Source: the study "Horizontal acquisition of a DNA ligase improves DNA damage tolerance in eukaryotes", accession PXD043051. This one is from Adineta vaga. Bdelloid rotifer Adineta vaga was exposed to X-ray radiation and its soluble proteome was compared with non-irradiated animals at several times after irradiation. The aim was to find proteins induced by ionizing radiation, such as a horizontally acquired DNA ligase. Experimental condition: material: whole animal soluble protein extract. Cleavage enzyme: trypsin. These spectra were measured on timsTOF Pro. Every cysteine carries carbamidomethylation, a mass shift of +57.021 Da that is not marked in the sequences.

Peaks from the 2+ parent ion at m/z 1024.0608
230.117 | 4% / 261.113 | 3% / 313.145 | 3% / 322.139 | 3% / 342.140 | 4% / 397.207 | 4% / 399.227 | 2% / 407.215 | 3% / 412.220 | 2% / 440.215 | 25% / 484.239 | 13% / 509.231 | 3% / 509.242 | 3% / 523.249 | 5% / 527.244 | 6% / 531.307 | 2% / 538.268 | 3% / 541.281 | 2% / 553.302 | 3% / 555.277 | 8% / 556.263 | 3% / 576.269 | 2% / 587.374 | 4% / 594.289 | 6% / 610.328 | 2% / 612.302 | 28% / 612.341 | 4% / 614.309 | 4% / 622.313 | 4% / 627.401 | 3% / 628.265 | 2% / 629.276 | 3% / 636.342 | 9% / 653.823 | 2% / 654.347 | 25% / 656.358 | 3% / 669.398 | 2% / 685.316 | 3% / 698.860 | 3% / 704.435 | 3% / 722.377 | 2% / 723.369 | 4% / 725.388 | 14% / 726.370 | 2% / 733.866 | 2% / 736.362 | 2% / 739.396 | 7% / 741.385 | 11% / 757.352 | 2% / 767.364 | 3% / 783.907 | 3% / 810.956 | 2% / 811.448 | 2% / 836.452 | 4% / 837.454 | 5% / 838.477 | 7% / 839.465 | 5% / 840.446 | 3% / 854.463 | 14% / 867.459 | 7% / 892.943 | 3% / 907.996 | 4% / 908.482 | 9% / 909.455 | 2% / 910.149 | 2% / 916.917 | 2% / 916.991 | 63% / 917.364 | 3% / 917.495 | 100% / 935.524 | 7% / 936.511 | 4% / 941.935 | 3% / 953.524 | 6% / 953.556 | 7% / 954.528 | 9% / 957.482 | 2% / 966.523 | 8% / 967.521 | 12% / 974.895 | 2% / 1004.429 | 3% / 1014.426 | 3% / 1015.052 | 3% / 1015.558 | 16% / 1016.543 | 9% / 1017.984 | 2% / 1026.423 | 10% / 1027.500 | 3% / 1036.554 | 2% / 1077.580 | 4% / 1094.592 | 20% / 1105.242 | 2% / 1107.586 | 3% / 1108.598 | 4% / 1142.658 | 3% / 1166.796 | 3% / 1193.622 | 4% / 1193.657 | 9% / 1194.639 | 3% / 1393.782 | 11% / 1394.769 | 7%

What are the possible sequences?
- LTPDQVSLVQQLLQSYSK - 99%

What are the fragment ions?
397.207: y3+ | 440.215: internal PDQV | 484.239: y4+ | 555.277: b5+ | 594.289: y5-H2O+ | 612.302: y5+ | 636.342: b6-H2O+ | 654.347: b6+ | 723.369: b7-H2O+ | 725.388: y6+ | 741.385: b7+ | 810.956: y14++ | 836.452: b8-H2O+ | 838.477: y7+ | 854.463: b8+ | 907.996: y16-H2O++ | 908.482: y16-NH3++ | 916.991: y16++ | 917.495: y16++ isotope | 935.524: b9-H2O+ | 936.511: b9-NH3+ | 953.524: b9+ | 966.523: y8+ | 967.521: y17++ | 1015.052: parent-H2O++ | 1015.558: parent-NH3++ | 1094.592: y9+ | 1193.657: y10+ | 1393.782: y12+

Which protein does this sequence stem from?
RWD domain-containing protein (XAT740_LOCUS22060, A0A814UAV3, Adineta ricciae), residues 75 to 92.